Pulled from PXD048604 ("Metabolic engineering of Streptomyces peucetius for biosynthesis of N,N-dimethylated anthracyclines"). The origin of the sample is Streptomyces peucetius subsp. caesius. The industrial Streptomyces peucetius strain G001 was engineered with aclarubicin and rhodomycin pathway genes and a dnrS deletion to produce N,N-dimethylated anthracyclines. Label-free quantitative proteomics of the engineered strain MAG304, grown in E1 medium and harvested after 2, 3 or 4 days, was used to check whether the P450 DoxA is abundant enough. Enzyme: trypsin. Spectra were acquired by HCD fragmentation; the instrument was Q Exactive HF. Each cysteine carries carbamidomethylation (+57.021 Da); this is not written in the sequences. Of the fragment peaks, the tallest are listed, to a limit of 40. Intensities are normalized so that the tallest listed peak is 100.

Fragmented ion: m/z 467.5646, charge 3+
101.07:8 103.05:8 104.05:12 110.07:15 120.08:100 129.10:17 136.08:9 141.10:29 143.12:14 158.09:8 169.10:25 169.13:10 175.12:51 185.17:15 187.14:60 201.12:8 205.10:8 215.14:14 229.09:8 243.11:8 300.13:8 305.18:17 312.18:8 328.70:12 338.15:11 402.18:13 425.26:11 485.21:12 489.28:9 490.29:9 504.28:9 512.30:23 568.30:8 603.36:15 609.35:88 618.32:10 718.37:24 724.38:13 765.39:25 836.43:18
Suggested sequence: FGGNAMVDPSLHR
Match probability: 0.99
Not ruled out: n/a
Mods: none
Chemical formula: C60H93N19O18S
Monoisotopic mass: 1399.6667 Da
Explained intensity: 50%
Cleavages seen: 7 of 12
Observed mass: 1399.672 Da
Peaks accounted for: 104.05 immonium M | 110.07 immonium H | 120.08 immonium F | 158.09 y1-NH3 | 175.12 y1 | 201.12 internal-SL | 205.10 b2 | 229.09 internal-GGN | 243.11 internal-GNA | 300.13 internal-GGNA | 305.18 y5^2+ | 312.18 y2 | 425.26 y3 | 512.30 y4 | 609.35 y5 | 724.38 y6